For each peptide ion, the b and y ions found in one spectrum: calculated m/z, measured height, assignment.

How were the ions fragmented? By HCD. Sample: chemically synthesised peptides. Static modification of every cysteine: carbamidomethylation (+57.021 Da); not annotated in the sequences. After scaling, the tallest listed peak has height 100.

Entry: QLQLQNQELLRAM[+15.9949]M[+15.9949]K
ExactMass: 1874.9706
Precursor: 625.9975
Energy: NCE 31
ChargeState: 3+
peaks:
  147.113: 12  # y1
  242.150: 60  # b2
  294.148: 16  # y2
  370.208: 23  # b3
  391.207: 4  # y6^2+
  441.184: 4  # y3
  447.749: 9  # y7^2+
  512.270: 7  # y8^2+
  576.299: 19  # y9^2+
  633.321: 77  # y10^2+
  668.322: 12  # y5
  697.350: 77  # y11^2+
  718.404: 4  # b12^2+
  753.892: 100  # y12^2+
  781.406: 16  # y6
  817.921: 54  # y13^2+
  874.463: 12  # y14^2+
  894.490: 12  # y7
  1023.533: 19  # y8
  1151.591: 9  # y9
  1265.634: 4  # y10

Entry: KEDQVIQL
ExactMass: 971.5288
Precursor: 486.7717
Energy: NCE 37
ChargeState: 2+
peaks:
  132.102: 45  # y1
  251.119: 2  # b4^2+
  258.145: 12  # b2
  260.160: 15  # y2
  373.245: 3  # y3
  501.230: 39  # b4
  600.299: 100  # b5
  713.383: 32  # b6
  841.441: 4  # b7

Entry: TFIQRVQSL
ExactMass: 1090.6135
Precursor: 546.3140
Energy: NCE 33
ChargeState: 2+
peaks:
  132.102: 13  # y1
  219.134: 20  # y2
  249.123: 37  # b2
  347.193: 1  # y3
  362.207: 2  # b3
  422.256: 2  # y7^2+
  602.362: 15  # y5
  646.367: 10  # b5
  730.421: 64  # y6
  745.436: 7  # b6
  843.505: 100  # y7
  873.494: 12  # b7
  960.526: 2  # b8
  990.573: 6  # y8

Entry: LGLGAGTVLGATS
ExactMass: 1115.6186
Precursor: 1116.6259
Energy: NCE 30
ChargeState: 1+
peaks:
  171.113: 6  # b2
  207.098: 10  # y2
  284.197: 10  # b3
  341.218: 29  # b4
  412.255: 42  # b5
  448.240: 32  # y5
  469.277: 23  # b6
  547.309: 13  # y6
  570.325: 52  # b7
  669.393: 100  # b8
  782.477: 35  # b9
  833.436: 10  # y10
  839.499: 16  # b10
  910.536: 19  # b11
  946.520: 6  # y11
  1011.583: 6  # b12

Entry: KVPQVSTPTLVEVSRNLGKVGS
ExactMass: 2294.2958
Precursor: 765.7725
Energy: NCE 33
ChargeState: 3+
peaks:
  106.050: 6  # y1
  163.071: 8  # y2
  228.171: 26  # b2
  262.140: 16  # y3
  325.223: 6  # b3
  390.235: 14  # y4
  447.256: 18  # y5
  508.796: 6  # y10^2+
  526.311: 6  # b10^2+
  560.340: 4  # y6
  573.317: 6  # y11^2+
  575.845: 4  # b11^2+
  622.852: 8  # y12^2+
  639.382: 4  # b6
  640.366: 6  # b12^2+
  729.917: 8  # y14^2+
  778.444: 88  # y15^2+
  828.968: 24  # y16^2+
  830.484: 6  # y8
  872.484: 84  # y17^2+
  917.516: 20  # y9
  922.018: 100  # y18^2+
  938.531: 12  # b9
  953.541: 16  # b18^2+
  986.047: 14  # y19^2+
  1016.585: 22  # y10
  1017.589: 24  # b19^2+
  1034.573: 56  # y20^2+
  1051.615: 12  # b10
  1145.627: 44  # y11
  1244.696: 20  # y12
  1357.780: 6  # y13
  1555.880: 36  # y15
  1743.960: 6  # y17

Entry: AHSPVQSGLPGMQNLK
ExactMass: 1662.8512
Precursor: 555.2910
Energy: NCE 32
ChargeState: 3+
peaks:
  147.113: 7  # y1
  209.103: 5  # b2
  260.197: 2  # y2
  296.135: 8  # b3
  310.661: 5  # b6^2+
  354.177: 3  # b7^2+
  374.240: 5  # y3
  382.688: 3  # b8^2+
  394.210: 100  # y7^2+
  492.257: 12  # b5
  502.298: 4  # y4
  620.315: 6  # b6
  633.339: 8  # y5
  690.360: 26  # y6
  707.347: 2  # b7
  764.369: 45  # b8
  787.413: 100  # y7
  877.453: 17  # b9
  900.497: 2  # y8
  957.519: 1  # y9
  1044.551: 2  # y10

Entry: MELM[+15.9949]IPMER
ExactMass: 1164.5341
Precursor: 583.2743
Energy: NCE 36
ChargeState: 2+
peaks:
  175.119: 26  # y1
  261.090: 44  # b2
  374.174: 18  # b3
  521.210: 4  # b4
  532.255: 100  # y4
  645.339: 41  # y5
  792.374: 16  # y6
  905.458: 16  # y7
  1034.501: 6  # y8

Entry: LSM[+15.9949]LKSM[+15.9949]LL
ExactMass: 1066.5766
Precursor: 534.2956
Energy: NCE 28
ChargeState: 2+
peaks:
  132.102: 56  # y1
  201.123: 63  # b2
  245.186: 41  # y2
  348.159: 48  # b3
  412.206: 78  # b7^2+
  434.238: 24  # y7^2+
  461.243: 20  # b4
  468.748: 40  # b8^2+
  477.754: 49  # y8^2+
  479.253: 6  # y4
  589.338: 17  # b5
  607.348: 53  # y5
  676.370: 9  # b6
  720.432: 75  # y6
  823.405: 100  # b7
  867.468: 83  # y7
  936.489: 50  # b8
  954.500: 83  # y8

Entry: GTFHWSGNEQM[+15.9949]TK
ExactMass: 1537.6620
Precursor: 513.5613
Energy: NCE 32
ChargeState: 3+
peaks:
  147.113: 40  # y1
  159.076: 54  # b2
  248.160: 56  # y2
  262.131: 4  # y4^2+
  306.145: 9  # b3
  326.652: 6  # y5^2+
  358.661: 2  # b6^2+
  383.674: 6  # y6^2+
  387.172: 5  # b7^2+
  395.196: 100  # y3
  412.184: 2  # y7^2+
  443.204: 48  # b4
  444.193: 11  # b8^2+
  508.715: 15  # b9^2+
  523.254: 82  # y4
  617.269: 33  # y10^2+
  629.283: 35  # b5
  652.297: 99  # y5
  690.804: 22  # y11^2+
  696.786: 4  # b12^2+
  716.315: 37  # b6
  766.340: 27  # y6
  773.337: 54  # b7
  823.361: 26  # y7
  887.379: 39  # b8
  910.393: 16  # y8
  1016.422: 15  # b9
  1096.473: 23  # y9

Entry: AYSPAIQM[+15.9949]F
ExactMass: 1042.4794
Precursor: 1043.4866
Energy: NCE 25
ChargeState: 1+
peaks:
  166.086: 1  # y1
  313.122: 11  # y2
  322.140: 2  # b3
  419.193: 2  # b4
  441.180: 36  # y3
  490.230: 11  # b5
  554.264: 13  # y4
  603.314: 20  # b6
  722.354: 100  # y6
  731.372: 17  # b7
  809.386: 31  # y7
  878.408: 14  # b8

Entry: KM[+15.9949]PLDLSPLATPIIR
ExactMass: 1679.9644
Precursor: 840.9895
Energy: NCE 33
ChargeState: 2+
peaks:
  175.119: 9  # y1
  276.138: 37  # b2
  288.203: 1  # y2
  440.784: 3  # y8^2+
  486.274: 3  # b4
  498.340: 11  # y4
  599.388: 6  # y5
  601.301: 5  # b5
  670.425: 7  # y6
  703.424: 16  # y13^2+
  714.385: 2  # b6
  776.942: 6  # y14^2+
  783.509: 3  # y7
  801.417: 3  # b7
  880.561: 72  # y8
  967.594: 45  # y9
  1080.678: 33  # y10
  1195.704: 28  # y11
  1308.789: 6  # y12
  1405.841: 100  # y13

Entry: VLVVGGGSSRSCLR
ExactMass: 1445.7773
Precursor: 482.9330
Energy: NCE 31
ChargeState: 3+
peaks:
  175.119: 3  # y1
  213.160: 27  # b2
  312.228: 6  # b3
  490.241: 5  # y9^2+
  518.751: 50  # y10^2+
  535.266: 1  # y4
  568.285: 70  # y11^2+
  617.820: 100  # y12^2+
  674.362: 15  # y13^2+

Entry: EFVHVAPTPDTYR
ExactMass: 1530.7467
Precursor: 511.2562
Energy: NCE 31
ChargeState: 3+
peaks:
  175.119: 11  # y1
  277.118: 3  # b2
  326.158: 42  # y5^2+
  338.182: 5  # y2
  342.179: 2  # b6^2+
  390.706: 1  # b7^2+
  425.209: 1  # y7^2+
  439.230: 40  # y3
  441.229: 3  # b8^2+
  513.246: 12  # b4
  554.257: 41  # y4
  612.314: 15  # b5
  651.310: 100  # y5
  683.351: 35  # b6
  849.410: 8  # y7
  881.452: 2  # b8
  920.447: 1  # y8

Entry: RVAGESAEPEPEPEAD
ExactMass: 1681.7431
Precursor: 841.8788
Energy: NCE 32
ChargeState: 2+
peaks:
  134.045: 4  # y1
  205.082: 4  # y2
  256.177: 2  # b2
  327.214: 2  # b3
  334.124: 3  # y3
  431.177: 100  # y4
  513.278: 6  # b5
  560.220: 1  # y5
  600.310: 2  # b6
  626.794: 1  # b12^2+
  657.273: 26  # y6
  671.347: 7  # b7
  675.320: 1  # b13^2+
  786.315: 1  # y7
  800.390: 59  # b8
  883.368: 11  # y8
  897.442: 3  # b9
  1026.485: 76  # b10
  1123.538: 3  # b11
  1252.580: 90  # b12
  1478.676: 3  # b14